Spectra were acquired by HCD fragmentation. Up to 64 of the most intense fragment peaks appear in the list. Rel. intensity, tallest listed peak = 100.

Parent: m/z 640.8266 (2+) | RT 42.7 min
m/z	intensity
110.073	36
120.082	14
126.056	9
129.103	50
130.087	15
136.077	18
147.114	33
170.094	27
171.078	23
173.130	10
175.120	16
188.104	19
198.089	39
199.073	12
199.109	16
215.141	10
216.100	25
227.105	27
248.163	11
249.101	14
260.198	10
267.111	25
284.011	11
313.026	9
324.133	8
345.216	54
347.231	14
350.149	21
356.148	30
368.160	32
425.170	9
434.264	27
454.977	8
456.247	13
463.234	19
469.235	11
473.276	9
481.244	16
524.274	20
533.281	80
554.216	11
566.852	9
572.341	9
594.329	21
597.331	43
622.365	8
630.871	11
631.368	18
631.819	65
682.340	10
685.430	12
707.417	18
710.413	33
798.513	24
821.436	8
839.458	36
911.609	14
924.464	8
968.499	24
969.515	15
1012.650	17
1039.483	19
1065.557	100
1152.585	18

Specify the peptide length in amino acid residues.
11 residues in total.

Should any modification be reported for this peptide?
No, nothing to report.

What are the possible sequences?
#1 QSPEELYSSLK | 99%

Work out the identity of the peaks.
147.11 y1, 260.20 y2, 347.23 y3, 434.26 y4, 597.33 y5, 710.41 y6, 839.46 y7, 968.50 y8, 1065.56 y9, 533.28 y9++, 1152.59 y10, 216.10 b2, 129.10 y1-H2O, 130.09 y1-NH3, 524.27 y9-H2O++, 198.09 b2-H2O, 199.07 b2-NH3, 425.17 b4-NH3, 554.22 b5-NH3, 188.10 a2, 631.82 parent-H2O++, 199.11 internal PE-CO, 227.11 internal PE, 356.15 internal PEE, 469.24 internal PEEL, 136.08 imm. Y

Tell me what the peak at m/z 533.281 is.
m/z 533.281 is identified as y9++, representing the last 9 residues (PEELYSSLK), charge 2+.

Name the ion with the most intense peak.
The annotation at m/z 1065.557 is y9, which stands for the last 9 residues (PEELYSSLK), charge 1+.

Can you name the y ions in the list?
y1, y2, y3, y4, y5, y6, y7, y8, y9 and y10.

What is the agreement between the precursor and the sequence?
The calculated m/z comes out at 640.8221, for an error of +7.1 ppm.